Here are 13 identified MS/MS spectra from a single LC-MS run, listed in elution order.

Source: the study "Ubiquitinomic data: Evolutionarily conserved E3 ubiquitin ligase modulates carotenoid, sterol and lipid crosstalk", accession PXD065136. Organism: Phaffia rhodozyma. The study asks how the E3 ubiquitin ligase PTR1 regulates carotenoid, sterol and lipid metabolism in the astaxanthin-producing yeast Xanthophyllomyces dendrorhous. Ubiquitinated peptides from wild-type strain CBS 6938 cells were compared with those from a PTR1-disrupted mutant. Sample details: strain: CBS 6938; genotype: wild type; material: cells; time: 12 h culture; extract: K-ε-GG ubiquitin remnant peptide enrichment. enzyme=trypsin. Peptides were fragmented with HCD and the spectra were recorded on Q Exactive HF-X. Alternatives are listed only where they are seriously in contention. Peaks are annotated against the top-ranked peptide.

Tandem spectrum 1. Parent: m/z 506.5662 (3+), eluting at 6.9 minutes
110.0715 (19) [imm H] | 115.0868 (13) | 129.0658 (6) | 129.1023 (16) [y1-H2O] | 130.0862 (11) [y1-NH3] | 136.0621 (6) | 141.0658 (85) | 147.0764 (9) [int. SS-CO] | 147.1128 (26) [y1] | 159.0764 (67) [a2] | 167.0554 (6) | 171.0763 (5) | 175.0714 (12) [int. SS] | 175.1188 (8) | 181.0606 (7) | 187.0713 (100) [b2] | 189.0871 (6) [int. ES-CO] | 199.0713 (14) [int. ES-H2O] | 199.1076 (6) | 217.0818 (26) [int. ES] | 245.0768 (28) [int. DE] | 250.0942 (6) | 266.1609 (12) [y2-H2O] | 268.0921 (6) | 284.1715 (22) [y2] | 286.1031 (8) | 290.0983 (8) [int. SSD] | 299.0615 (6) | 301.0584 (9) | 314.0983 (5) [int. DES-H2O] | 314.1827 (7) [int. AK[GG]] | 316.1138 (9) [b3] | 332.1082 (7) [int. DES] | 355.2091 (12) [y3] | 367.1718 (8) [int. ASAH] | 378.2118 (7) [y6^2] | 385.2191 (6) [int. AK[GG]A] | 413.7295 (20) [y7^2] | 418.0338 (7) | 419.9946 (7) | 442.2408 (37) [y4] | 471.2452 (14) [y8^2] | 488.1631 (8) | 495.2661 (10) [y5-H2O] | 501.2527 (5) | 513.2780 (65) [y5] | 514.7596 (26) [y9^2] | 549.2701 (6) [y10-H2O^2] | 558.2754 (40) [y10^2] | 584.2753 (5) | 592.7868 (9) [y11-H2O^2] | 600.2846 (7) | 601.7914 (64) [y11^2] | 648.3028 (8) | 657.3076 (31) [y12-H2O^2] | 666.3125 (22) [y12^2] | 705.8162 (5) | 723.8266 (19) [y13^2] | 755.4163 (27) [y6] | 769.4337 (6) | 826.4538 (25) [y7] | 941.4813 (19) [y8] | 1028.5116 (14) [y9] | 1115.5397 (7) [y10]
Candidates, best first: {"ADESSSDAK[GG]ASAHK": "almost certain"}

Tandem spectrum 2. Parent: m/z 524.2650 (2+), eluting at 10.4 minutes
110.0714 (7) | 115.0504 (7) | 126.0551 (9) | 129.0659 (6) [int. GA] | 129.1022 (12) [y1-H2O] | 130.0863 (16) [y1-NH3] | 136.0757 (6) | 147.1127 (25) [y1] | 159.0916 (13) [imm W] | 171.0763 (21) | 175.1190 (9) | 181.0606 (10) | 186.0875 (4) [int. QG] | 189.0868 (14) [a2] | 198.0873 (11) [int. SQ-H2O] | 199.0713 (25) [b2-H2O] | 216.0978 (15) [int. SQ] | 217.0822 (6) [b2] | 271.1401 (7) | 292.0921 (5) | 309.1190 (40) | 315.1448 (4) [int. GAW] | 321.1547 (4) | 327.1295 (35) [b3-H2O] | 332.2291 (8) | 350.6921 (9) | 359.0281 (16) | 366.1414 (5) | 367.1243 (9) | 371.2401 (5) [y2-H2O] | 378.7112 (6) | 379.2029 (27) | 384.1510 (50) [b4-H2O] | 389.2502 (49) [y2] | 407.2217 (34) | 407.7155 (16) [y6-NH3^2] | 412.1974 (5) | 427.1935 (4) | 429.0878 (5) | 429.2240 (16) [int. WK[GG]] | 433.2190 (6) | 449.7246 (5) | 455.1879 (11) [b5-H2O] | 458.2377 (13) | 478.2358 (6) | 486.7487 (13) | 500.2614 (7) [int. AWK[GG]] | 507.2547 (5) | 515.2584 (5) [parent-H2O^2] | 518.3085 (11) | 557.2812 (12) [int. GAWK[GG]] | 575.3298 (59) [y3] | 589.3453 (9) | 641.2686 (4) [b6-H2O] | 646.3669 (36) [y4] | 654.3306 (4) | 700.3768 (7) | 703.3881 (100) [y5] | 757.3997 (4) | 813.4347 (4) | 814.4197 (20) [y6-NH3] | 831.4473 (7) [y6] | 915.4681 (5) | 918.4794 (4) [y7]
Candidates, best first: {"ESQGAWK[GG]K": "almost certain"}

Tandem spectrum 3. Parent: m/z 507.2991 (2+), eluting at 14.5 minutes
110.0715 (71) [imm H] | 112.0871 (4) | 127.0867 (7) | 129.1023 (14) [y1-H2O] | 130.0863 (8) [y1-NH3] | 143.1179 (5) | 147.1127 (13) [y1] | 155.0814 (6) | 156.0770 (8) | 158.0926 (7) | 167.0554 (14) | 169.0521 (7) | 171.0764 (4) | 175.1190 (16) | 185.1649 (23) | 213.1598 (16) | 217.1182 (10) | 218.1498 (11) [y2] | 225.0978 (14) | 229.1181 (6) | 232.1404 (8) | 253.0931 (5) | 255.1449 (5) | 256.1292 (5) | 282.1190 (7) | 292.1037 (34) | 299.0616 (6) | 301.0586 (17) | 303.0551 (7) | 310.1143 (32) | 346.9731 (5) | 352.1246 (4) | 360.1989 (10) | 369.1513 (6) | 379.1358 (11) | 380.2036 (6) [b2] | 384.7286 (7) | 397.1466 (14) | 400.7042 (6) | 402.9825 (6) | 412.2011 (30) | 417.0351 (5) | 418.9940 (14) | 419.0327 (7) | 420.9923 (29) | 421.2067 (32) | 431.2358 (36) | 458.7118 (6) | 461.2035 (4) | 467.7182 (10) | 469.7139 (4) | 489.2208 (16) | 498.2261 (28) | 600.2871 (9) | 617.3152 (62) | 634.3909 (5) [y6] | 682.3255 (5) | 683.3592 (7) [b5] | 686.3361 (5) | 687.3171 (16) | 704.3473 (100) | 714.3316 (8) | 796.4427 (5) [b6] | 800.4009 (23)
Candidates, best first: {"HK[GG]GVFIAK": "highly likely"}
Probably mixed in: GDHSWAQGR, charge 2, m/z 507.23; its peaks: y1 175.1190, y2 232.1404, b3 310.1143, y3 360.1989, b4 397.1466, y4 431.2358, y5 617.3152, y6 704.3473

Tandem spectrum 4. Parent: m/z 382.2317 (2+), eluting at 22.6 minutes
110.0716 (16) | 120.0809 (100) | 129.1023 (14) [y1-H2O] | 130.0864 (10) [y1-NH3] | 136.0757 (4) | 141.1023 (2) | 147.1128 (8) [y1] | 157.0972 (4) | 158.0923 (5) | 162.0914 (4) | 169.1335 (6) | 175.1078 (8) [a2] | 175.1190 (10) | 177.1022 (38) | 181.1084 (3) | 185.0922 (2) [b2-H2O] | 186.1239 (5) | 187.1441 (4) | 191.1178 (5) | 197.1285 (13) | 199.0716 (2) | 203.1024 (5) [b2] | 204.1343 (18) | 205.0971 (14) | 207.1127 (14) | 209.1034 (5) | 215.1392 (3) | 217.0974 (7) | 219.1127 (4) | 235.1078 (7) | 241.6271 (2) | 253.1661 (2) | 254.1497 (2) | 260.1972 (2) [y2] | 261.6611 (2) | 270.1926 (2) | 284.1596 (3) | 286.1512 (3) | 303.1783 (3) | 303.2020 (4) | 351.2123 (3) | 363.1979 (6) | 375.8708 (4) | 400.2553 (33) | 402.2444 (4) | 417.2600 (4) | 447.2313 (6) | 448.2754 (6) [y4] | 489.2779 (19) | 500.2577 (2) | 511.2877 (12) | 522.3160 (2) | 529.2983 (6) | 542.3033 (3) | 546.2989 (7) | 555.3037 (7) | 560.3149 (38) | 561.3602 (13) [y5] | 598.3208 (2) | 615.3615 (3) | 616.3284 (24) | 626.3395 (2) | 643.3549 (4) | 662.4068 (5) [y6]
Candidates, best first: {"TTLSTIK": "highly likely"}

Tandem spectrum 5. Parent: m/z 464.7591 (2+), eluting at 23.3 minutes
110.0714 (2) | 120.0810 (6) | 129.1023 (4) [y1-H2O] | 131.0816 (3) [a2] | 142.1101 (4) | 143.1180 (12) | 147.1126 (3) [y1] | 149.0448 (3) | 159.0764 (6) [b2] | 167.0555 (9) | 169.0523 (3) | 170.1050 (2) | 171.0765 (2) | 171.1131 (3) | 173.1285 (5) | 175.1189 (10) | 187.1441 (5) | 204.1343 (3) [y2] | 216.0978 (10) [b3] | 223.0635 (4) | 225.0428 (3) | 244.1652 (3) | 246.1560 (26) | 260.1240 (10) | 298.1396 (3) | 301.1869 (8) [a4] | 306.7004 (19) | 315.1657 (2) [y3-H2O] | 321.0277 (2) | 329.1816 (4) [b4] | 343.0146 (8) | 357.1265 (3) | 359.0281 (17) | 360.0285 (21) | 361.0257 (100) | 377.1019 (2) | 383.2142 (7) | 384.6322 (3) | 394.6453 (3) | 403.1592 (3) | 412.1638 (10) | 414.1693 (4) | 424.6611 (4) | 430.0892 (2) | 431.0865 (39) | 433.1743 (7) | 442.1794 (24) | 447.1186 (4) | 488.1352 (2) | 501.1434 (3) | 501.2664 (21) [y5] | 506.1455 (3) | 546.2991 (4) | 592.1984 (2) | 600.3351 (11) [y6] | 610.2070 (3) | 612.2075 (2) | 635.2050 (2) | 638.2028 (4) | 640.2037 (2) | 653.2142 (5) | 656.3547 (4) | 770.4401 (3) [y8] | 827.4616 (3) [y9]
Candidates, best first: {"TGGIVPAEGK": "highly likely"}

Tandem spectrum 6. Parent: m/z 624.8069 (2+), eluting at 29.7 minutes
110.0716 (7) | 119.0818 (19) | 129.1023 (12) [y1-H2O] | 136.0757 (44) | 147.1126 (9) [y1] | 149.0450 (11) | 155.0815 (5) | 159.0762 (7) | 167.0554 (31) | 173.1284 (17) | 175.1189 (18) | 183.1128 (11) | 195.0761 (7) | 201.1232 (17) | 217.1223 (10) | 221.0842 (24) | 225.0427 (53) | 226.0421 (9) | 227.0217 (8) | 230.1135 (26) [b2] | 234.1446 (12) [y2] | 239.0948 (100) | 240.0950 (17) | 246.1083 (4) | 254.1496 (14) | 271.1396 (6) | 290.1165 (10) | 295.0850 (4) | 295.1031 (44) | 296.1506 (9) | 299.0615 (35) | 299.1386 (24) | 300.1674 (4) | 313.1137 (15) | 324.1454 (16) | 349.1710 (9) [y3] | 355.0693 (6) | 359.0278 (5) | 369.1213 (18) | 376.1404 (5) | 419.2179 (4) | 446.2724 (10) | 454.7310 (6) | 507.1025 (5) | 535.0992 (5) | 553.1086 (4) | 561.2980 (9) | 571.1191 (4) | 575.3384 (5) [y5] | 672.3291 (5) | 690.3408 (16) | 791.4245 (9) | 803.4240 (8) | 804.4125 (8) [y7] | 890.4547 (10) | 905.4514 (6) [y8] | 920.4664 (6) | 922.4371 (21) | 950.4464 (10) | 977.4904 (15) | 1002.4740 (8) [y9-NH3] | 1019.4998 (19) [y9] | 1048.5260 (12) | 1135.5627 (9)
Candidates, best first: {"TQNTNDLIDSK": "highly likely"}

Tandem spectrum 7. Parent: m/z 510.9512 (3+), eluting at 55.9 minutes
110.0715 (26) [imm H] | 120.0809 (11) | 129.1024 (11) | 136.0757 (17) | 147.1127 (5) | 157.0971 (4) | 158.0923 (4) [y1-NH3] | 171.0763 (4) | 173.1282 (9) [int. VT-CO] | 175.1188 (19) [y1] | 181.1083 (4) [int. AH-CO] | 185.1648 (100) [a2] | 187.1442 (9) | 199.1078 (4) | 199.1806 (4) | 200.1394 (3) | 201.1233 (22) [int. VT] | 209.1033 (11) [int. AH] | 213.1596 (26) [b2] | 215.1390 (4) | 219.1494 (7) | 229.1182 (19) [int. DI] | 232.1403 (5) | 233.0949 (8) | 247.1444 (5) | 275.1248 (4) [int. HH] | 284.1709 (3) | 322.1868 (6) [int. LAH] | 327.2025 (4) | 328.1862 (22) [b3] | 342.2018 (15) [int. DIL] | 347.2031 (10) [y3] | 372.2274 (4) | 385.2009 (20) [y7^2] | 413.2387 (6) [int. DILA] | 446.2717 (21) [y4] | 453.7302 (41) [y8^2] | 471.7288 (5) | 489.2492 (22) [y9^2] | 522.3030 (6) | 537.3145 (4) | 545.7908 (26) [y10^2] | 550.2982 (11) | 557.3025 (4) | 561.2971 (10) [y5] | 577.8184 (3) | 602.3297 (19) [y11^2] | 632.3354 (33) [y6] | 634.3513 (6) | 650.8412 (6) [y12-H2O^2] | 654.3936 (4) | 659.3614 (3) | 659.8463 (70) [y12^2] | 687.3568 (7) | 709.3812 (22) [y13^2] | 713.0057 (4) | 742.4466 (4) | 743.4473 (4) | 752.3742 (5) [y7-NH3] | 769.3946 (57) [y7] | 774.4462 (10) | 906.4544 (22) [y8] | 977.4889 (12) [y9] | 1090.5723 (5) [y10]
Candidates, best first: {"LVDILAHHADVTAR": "almost certain"}

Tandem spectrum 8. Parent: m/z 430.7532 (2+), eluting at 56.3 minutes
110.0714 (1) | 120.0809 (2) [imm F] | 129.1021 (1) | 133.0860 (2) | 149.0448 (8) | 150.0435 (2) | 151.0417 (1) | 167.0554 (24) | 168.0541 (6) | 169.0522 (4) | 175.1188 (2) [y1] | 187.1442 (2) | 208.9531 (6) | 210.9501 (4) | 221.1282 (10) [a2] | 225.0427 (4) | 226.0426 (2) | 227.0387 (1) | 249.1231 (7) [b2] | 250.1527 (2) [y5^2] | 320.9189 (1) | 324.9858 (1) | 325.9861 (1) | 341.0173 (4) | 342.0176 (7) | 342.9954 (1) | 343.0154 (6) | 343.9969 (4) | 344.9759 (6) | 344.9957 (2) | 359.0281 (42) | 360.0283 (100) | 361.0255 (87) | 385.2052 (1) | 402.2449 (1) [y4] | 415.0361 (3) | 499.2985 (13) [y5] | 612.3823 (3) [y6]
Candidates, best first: {"TFLPGVAR": "highly likely"}

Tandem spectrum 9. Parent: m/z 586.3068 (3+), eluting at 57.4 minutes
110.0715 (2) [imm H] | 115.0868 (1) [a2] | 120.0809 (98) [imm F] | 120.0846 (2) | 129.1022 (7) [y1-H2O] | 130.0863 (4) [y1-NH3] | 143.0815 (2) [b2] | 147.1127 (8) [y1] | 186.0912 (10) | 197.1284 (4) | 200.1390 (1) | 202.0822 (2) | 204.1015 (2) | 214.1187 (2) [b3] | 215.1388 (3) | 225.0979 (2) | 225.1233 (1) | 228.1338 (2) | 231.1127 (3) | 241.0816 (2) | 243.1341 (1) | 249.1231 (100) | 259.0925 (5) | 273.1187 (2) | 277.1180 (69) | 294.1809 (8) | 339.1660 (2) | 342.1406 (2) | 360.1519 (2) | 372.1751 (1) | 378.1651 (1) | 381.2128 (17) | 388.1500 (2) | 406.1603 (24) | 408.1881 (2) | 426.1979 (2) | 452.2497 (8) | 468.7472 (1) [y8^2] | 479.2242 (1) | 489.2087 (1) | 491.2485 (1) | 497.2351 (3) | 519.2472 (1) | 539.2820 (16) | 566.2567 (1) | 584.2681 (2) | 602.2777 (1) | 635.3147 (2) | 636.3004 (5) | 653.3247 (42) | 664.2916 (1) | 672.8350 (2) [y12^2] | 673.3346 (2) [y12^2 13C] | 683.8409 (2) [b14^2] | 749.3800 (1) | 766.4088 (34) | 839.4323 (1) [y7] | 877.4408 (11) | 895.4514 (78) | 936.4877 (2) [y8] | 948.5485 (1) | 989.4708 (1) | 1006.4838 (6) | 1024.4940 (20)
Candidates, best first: {"AAAAKPSSHPSFVDMIK": "highly likely"}
Probably mixed in: FEEINSASFK, charge 2, m/z 586.29; its peaks: b2 277.1180, y2 294.1809, y3 381.2128, b3 406.1603, y4 452.2497, b4 519.2472, y5 539.2820, y6 653.3247, y7 766.4088, y8 895.4514, y9 1024.4940

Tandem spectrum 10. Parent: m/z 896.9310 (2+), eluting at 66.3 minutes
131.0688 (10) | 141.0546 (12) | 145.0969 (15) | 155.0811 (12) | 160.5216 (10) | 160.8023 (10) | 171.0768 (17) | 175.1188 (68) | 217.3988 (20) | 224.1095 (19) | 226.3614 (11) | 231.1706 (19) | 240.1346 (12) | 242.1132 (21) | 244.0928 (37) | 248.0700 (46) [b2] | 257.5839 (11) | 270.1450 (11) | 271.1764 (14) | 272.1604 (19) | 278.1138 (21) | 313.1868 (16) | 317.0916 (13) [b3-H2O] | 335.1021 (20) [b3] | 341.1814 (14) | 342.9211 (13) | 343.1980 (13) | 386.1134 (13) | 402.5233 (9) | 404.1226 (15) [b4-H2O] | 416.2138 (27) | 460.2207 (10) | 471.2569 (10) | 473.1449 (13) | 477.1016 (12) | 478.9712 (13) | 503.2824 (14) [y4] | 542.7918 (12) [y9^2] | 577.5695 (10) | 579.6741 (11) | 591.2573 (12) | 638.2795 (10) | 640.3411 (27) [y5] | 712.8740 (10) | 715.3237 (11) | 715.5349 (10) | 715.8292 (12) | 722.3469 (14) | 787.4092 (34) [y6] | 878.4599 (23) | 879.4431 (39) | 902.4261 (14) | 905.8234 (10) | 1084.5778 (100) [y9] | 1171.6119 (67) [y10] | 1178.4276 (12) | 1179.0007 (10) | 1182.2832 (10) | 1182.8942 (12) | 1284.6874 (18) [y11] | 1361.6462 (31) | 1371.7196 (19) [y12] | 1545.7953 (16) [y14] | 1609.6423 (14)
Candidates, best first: {"SC[Carbamidomethyl]SSSLSPTVFHNLEK": "almost certain"}

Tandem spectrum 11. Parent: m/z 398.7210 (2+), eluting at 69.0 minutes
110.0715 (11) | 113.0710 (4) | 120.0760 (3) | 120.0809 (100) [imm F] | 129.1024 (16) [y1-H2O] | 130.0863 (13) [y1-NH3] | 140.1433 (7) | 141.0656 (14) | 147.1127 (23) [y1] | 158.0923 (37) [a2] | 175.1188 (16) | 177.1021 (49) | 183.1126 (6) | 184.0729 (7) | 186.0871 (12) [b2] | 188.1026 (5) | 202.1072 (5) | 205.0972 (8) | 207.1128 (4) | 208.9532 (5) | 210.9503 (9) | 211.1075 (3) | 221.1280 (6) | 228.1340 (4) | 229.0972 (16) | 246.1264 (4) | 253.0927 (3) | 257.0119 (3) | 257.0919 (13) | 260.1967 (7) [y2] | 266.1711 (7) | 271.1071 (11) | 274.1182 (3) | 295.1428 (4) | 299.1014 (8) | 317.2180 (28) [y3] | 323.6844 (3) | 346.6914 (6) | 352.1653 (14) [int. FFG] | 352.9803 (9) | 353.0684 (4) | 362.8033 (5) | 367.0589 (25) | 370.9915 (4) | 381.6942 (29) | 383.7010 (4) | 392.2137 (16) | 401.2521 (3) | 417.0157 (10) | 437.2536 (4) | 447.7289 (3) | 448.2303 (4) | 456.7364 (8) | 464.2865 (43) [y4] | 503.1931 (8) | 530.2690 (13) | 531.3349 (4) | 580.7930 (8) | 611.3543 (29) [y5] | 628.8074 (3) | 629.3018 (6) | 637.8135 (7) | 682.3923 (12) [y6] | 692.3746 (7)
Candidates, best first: {"NAFFGLK": "almost certain"}

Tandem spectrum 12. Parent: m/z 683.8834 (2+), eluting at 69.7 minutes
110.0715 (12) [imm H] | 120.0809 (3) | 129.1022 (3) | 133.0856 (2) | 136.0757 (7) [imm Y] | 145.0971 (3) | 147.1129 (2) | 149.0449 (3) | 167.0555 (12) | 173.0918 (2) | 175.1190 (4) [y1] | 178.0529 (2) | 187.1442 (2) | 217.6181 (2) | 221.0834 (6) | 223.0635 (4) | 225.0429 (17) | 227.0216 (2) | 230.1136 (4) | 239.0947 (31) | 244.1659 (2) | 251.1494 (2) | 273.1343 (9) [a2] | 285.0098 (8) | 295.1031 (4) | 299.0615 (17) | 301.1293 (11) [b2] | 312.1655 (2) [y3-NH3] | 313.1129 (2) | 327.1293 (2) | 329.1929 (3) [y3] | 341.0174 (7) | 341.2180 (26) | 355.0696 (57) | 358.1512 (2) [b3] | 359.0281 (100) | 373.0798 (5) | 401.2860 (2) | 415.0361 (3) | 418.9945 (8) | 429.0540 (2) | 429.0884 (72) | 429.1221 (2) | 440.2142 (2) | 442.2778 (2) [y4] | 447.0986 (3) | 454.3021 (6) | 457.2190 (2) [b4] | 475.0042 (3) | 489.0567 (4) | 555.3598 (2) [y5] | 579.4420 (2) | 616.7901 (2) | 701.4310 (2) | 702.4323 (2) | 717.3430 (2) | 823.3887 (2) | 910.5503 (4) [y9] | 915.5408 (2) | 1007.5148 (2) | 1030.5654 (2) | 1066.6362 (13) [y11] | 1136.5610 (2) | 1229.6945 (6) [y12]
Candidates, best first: {"HYGVGANLLLPGR": "highly likely"}

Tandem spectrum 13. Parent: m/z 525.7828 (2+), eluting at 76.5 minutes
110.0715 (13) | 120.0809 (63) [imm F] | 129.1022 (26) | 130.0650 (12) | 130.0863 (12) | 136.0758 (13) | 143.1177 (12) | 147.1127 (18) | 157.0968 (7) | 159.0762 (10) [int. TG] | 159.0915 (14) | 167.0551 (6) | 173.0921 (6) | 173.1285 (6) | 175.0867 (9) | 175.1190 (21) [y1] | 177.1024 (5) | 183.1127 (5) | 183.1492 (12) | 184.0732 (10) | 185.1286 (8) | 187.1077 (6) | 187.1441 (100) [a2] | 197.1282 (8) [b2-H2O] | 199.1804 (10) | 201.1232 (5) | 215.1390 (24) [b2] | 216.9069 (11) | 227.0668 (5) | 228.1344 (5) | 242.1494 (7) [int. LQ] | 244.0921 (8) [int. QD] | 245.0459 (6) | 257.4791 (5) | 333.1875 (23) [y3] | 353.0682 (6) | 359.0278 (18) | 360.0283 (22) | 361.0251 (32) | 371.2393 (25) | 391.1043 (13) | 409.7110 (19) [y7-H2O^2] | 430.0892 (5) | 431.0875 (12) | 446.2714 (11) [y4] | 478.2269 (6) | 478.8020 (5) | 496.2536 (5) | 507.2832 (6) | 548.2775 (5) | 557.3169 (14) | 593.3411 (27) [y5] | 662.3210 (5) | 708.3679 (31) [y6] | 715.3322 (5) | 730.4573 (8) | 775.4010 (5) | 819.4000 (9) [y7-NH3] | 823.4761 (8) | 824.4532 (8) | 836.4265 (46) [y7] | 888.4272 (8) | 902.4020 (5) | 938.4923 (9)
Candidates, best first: {"TLQDFITGR": "almost certain"}